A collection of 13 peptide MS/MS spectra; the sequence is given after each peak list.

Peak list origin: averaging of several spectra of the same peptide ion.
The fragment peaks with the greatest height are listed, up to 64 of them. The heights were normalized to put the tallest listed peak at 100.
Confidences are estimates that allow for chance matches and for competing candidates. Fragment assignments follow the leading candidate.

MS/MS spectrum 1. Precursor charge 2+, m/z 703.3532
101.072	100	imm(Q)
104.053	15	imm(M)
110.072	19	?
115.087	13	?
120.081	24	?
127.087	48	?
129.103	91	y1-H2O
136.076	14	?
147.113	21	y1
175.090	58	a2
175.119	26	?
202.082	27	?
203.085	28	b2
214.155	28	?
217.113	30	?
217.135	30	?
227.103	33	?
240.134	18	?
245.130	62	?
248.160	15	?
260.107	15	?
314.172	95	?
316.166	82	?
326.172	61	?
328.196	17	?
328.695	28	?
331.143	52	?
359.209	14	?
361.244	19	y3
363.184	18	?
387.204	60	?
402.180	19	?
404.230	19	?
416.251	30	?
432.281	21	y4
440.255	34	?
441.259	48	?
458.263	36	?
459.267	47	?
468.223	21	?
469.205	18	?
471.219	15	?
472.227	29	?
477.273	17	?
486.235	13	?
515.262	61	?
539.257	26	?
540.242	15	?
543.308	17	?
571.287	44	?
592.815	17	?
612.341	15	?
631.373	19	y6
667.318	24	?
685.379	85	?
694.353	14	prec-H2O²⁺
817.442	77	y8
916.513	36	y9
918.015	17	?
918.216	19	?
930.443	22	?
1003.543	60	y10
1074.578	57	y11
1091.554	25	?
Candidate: AMQ(+0.98)ASVDAAQATLK - very strong
Explained intensity: 28%
Organism: Escherichia coli

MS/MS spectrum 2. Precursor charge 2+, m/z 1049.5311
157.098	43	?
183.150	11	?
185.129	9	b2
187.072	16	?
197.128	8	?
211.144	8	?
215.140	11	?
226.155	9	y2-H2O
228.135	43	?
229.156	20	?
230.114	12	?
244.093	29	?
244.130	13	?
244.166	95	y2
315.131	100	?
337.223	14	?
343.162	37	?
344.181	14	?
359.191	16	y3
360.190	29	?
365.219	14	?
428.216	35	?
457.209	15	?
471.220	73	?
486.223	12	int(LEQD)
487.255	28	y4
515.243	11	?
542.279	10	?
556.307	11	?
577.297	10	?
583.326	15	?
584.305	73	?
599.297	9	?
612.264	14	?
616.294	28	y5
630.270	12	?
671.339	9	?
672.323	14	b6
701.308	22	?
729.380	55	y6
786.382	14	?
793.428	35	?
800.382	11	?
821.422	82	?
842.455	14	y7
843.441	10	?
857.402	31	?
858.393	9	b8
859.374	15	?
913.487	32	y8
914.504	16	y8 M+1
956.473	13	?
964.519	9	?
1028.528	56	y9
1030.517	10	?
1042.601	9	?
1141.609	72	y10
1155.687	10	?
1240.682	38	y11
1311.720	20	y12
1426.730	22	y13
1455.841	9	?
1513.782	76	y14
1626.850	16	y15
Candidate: IAD(+43.99)QISDAVLDAILEQDPK - very strong
Explained intensity: 39%
Organism: Escherichia coli

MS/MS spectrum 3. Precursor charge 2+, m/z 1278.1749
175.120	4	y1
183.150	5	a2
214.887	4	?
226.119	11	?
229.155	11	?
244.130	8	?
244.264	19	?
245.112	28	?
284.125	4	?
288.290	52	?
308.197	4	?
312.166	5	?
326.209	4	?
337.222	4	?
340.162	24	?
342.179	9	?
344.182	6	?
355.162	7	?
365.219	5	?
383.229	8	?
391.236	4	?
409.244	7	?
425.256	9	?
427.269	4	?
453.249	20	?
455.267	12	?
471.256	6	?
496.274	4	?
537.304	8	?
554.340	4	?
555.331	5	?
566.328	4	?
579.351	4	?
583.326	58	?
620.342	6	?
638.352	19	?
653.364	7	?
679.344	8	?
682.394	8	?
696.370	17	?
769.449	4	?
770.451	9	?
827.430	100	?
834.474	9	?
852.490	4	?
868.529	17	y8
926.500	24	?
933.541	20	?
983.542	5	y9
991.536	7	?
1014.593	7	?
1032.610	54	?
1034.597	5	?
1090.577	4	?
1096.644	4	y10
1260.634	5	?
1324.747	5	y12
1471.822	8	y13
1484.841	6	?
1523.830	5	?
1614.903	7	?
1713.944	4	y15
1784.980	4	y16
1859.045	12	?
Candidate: LPSVNEMAELFDIIDPIAIAEVR - strong
Explained intensity: 7%
Organism: Escherichia coli

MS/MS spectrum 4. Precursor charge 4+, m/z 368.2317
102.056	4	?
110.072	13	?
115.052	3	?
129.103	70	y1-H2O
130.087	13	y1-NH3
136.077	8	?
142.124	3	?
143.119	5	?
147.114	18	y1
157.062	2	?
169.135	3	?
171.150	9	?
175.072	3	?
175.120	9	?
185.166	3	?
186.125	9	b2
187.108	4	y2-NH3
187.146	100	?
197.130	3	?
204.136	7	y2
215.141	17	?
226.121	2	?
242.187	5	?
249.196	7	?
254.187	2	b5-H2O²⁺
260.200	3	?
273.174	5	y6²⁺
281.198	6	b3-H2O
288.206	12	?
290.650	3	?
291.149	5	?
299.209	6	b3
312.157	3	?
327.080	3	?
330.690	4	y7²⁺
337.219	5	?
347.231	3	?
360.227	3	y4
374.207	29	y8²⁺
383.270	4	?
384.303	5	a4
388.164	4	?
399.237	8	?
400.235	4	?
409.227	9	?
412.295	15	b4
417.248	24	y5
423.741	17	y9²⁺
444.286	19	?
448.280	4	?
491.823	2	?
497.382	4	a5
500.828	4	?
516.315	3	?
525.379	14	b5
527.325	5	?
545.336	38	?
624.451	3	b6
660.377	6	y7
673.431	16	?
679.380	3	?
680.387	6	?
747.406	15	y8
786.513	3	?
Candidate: GKILLVVSDKGGVGK - very strong
Explained intensity: 43%

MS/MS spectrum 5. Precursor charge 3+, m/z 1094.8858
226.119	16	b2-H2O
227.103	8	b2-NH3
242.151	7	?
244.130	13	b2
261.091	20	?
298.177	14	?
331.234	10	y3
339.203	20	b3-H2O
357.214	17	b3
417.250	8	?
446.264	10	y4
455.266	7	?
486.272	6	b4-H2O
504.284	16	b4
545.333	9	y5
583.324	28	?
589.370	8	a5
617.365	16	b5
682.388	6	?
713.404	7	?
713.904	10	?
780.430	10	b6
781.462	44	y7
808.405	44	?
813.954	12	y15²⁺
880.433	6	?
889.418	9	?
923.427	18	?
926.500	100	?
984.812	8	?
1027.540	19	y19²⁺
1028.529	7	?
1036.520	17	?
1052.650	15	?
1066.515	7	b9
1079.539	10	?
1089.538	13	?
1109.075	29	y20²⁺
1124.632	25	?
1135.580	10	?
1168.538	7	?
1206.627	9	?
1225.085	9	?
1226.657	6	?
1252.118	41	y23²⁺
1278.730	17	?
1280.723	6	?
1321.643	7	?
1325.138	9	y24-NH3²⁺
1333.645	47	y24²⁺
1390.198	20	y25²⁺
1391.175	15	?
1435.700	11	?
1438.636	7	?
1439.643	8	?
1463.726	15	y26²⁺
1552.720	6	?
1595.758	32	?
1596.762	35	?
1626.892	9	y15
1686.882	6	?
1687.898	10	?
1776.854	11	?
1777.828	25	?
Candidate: DKLFIYGNDYPTNDGTGVRDFIHVVDLAK - strong
Explained intensity: 40%

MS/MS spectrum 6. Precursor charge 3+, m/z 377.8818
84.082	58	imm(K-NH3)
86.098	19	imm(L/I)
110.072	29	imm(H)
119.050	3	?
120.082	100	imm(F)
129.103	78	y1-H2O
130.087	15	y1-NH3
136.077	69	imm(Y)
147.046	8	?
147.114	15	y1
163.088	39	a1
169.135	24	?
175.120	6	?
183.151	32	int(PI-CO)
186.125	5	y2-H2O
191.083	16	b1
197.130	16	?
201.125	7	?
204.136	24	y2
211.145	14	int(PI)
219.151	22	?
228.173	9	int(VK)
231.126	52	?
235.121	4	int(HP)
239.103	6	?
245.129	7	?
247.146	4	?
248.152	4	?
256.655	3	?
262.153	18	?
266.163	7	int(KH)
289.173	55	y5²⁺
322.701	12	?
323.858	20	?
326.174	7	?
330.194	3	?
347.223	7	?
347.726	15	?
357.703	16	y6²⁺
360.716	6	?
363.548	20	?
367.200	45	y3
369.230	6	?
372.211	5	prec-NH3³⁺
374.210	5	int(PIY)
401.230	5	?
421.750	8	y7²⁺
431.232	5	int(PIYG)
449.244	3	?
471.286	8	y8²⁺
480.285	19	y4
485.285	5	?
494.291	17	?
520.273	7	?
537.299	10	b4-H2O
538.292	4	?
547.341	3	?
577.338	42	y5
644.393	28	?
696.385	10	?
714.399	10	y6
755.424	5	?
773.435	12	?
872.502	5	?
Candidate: (+43.01)-FVKHPIYGK - very strong
Explained intensity: 67%
Organism: Escherichia coli

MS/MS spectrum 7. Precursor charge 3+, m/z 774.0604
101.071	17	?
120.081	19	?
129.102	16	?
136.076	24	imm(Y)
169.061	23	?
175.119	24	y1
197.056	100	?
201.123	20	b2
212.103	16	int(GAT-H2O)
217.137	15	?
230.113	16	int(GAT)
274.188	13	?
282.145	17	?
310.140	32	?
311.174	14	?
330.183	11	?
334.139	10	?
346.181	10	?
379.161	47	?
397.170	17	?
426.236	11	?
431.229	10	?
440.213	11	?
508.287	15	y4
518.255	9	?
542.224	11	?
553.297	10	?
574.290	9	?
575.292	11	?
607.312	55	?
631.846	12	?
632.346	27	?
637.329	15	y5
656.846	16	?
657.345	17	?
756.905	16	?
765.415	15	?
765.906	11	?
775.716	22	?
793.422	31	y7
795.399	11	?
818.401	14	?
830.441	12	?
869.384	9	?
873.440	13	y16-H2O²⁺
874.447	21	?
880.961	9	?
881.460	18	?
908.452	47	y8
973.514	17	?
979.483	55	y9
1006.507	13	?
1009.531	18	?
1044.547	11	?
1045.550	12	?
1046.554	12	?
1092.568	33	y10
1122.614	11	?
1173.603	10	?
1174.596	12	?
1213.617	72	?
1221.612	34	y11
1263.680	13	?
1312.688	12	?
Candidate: VTAVDAK(+86.00)GATVELADGVEGYLR - strong
Explained intensity: 27%
Organism: Escherichia coli

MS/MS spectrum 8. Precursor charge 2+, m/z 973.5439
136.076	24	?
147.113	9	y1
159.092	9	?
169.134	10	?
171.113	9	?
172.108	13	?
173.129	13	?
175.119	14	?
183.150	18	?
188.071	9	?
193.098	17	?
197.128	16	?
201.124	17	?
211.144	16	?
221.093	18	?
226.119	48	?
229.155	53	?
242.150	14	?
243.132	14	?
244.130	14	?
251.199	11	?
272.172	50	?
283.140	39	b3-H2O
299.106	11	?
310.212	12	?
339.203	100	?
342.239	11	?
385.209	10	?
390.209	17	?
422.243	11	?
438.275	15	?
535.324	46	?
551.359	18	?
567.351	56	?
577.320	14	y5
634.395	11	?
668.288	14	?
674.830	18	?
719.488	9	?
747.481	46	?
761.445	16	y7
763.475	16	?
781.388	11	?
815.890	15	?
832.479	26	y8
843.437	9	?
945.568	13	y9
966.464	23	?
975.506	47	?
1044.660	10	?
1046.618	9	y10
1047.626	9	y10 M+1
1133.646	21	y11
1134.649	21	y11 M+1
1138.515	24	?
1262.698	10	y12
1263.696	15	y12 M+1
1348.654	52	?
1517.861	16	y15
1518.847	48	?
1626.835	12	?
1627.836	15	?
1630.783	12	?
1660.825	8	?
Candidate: TQAKAALESTLAAITESLK - strong
Explained intensity: 16%
Organism: Escherichia coli

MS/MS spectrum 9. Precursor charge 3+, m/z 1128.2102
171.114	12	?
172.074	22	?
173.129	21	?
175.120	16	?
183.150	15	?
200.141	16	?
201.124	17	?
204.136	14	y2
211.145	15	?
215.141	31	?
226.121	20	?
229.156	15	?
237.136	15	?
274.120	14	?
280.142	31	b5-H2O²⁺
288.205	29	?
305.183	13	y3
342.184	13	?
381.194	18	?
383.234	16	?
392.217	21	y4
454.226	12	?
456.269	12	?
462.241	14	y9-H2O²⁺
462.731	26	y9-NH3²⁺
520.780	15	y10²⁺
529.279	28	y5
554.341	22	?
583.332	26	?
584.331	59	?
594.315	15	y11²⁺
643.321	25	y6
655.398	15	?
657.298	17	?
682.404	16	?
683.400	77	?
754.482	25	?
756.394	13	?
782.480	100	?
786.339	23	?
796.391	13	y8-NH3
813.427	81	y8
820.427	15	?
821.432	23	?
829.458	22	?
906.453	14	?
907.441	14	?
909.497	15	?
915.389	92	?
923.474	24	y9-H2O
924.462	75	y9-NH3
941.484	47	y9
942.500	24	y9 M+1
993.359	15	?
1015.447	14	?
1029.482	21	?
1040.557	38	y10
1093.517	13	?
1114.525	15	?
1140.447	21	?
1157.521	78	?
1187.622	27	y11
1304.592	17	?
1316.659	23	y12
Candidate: FPM(+15.99)GKSDFRVHTFEEEIEFVQGLNHSTGK - strong
Explained intensity: 33%
Organism: Escherichia coli

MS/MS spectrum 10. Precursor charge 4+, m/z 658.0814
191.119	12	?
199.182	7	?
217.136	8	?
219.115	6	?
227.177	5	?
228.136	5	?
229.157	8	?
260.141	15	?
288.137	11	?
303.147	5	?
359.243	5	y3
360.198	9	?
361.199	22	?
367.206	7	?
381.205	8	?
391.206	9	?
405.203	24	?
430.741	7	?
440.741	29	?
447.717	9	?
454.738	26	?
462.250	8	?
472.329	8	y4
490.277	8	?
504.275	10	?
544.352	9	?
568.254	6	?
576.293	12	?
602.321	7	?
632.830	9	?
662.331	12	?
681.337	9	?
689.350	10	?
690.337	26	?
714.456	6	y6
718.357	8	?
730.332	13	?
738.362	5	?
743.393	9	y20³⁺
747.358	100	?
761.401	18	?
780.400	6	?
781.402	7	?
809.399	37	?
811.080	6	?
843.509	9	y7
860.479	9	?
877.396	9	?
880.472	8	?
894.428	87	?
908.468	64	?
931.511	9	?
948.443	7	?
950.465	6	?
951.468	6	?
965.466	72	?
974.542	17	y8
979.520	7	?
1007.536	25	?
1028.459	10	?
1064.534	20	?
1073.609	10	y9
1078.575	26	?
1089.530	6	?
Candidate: ASDQGPNAGKWDNSKVMEEILALR - strong
Explained intensity: 6%
Organism: Escherichia coli

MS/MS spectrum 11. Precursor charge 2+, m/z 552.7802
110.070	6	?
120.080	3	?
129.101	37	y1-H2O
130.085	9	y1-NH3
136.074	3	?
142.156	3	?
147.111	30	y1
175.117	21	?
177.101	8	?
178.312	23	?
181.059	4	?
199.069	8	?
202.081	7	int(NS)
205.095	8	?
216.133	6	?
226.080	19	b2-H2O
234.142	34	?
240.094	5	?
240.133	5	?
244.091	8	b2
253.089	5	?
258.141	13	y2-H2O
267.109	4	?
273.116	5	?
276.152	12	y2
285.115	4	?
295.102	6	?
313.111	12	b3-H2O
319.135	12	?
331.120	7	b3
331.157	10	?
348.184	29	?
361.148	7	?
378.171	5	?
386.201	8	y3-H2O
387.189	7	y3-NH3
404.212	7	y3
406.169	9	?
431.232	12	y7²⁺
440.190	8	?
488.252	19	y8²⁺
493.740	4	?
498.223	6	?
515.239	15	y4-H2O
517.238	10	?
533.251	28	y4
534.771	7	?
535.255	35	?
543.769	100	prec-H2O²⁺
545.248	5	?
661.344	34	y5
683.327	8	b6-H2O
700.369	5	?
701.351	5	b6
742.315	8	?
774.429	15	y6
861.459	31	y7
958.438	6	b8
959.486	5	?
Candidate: ENSLKEQEK - very strong
Explained intensity: 58%
Organism: Escherichia coli

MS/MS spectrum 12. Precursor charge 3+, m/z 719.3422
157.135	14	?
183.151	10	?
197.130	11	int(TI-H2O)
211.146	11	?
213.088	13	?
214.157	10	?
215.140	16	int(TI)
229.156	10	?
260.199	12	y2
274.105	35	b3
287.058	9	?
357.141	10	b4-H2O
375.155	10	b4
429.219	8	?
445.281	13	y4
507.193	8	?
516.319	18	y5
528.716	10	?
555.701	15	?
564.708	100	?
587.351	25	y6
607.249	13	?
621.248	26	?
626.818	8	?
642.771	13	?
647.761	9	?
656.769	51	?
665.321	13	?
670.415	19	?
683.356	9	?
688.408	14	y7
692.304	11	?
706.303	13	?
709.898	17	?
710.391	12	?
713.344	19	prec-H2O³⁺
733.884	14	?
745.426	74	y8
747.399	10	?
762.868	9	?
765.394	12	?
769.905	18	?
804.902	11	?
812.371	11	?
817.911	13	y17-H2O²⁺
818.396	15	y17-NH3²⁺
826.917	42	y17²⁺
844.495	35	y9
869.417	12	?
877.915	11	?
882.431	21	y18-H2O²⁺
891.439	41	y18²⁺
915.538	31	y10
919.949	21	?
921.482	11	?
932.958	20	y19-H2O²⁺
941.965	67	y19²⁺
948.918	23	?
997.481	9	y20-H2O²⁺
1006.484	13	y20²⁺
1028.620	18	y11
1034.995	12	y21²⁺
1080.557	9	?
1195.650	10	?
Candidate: SGETEDATIADLAVGTAAGQIK, carrying a potassium ion in place of a proton (+37.956 Da) at an undetermined site - very strong
Organism: Escherichia coli

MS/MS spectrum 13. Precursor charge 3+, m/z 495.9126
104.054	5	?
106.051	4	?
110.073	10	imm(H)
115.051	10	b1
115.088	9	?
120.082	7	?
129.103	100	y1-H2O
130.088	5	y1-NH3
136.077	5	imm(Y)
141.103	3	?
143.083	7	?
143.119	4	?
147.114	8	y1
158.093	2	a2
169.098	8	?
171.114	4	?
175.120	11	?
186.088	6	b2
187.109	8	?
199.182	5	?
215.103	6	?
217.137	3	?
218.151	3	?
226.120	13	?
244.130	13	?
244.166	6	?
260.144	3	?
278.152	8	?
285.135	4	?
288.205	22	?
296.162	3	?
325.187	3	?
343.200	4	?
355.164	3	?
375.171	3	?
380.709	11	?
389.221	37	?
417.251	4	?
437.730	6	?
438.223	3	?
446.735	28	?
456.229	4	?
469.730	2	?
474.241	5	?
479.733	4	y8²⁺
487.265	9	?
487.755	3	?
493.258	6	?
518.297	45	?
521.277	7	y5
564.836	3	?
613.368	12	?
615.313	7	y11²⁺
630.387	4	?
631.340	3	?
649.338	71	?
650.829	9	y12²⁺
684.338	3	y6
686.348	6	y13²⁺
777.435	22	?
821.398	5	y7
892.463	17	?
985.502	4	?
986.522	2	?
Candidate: (+43.01)-AAASLAHHYPGGYK - strong
Explained intensity: 29%
Organism: Escherichia coli

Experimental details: Sample from Escherichia coli. Dissociation method: HCD.